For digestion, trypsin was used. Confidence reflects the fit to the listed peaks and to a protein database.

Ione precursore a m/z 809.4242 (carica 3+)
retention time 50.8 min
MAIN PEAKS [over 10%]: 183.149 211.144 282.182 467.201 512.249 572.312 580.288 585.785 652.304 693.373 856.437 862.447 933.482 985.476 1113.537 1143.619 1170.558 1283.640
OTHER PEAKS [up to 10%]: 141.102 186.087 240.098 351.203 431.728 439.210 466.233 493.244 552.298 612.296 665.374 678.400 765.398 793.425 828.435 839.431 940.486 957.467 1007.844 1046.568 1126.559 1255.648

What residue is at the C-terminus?
The residue is lysine (K).

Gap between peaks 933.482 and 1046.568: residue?
The residue mass of leucine or isoleucine (L/I) is 113.084, which matches the gap of 113.086.

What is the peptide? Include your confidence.
[-17.0265]-QAFHILYEQGIPLAPLWDFGK (confident)

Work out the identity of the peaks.
183.15  internal IP-CO
186.09  internal QG
211.14  internal IP
282.18  internal PLA
351.20  y3
431.73  y7²⁺
439.21  a4
466.23  y4
467.20  b4
493.24  b8²⁺
512.25  internal PLWD
572.31  y10²⁺
580.29  b5
585.79  b10²⁺
652.30  y5
665.37  a6
678.40  internal PLAPLW
693.37  b6
765.40  y6
856.44  b7
862.45  y7
933.48  y8
985.48  b8
1046.57  y9
1113.54  b9
1143.62  y10
1170.56  b10
1255.65  a11
1283.64  b11

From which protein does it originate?
Sucrose nonfermenting 4-like protein (SNF4, Q944A6), residues 183 to 203 (not unique: other genes encoding it, 2).

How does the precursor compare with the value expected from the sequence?
The theoretical m/z is 809.4230, which gives an error of +1.5 ppm.